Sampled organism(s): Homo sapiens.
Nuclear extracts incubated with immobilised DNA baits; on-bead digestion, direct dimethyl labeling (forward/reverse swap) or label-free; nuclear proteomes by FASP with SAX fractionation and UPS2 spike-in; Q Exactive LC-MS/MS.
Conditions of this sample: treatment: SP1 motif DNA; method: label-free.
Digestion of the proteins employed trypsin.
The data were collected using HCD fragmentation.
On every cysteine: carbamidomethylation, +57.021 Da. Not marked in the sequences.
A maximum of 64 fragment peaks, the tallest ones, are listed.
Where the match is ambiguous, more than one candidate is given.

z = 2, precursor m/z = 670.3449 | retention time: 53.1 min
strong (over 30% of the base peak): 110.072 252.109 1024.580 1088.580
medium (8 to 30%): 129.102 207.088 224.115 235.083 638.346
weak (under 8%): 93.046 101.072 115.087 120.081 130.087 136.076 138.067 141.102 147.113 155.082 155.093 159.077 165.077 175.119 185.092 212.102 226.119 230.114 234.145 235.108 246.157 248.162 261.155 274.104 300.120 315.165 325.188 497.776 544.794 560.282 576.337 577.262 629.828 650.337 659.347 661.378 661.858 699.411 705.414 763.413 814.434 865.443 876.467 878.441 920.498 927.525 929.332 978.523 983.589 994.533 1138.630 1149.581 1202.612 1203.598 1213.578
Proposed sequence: HNPLDIQM(ox)LSR
Posterior probability: 99%
Modifications: oxidation on M8
Calculated monoisotopic mass: 1338.6714 Da
Explained intensity: 69%
Precursor neutral mass: 1338.675 Da
Annotated peaks: b2 252.109, immonium H 110.072, y9-64 1024.580, y9 1088.580, b2-17 235.083, precursor-64^2+ 638.346, a2 224.115, y6 763.413, y6-64 699.411, y1 175.119, y10-64 1138.630, y7 878.441, y10 1202.612, y8-64 927.525, int(NPL) 325.188, immonium Q 101.072, y9^2+ 544.794, int(NP) 212.102, y5 650.337